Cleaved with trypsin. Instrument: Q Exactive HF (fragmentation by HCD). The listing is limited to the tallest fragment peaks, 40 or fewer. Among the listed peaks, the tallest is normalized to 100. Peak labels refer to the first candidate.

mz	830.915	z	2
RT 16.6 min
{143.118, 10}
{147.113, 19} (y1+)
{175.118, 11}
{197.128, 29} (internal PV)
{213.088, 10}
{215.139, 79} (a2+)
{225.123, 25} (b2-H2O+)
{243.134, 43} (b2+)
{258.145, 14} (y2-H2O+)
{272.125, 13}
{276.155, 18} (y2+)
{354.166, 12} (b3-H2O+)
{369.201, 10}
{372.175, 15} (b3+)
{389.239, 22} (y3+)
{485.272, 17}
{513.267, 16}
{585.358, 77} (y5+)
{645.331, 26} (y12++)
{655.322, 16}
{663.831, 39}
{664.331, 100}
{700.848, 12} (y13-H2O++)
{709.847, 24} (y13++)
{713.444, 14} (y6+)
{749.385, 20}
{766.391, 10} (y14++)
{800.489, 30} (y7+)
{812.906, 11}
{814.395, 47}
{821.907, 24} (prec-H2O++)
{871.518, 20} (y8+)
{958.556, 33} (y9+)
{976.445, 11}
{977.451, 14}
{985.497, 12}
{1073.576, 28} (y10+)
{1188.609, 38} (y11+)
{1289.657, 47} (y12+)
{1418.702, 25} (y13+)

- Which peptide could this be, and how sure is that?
  ELETDDSASKPVLEK
Posterior probability: 0.99

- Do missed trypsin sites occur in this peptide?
  There are none.

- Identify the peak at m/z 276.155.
  m/z 276.155 is identified as y2+, representing the last 2 residues (EK), charge 1+.